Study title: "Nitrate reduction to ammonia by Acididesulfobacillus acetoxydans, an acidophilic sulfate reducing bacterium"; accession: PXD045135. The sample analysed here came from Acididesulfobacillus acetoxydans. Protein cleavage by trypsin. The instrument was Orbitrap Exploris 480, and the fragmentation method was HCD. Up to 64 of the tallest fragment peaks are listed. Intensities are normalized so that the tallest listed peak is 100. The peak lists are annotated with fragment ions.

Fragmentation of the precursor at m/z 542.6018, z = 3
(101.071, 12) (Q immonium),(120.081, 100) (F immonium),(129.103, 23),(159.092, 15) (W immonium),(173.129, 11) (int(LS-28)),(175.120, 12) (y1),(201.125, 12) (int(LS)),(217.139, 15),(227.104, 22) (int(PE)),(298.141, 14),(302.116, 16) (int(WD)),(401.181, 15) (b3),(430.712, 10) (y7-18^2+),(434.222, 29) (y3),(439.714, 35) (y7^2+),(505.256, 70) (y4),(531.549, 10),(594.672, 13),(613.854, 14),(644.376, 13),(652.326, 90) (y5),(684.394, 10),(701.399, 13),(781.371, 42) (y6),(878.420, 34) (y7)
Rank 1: VWDLSFPEFAMQR (0.99)
Monoisotopic mass: 1624.7708 Da | Precursor error: +7.8 ppm | Bond coverage: 7 of 12 | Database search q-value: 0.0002 | Taxon: Acididesulfobacillus acetoxydans | Observed mass: 1624.784 Da | Order not shown by the fragments: V1-D3, L4-F6, M11-Q12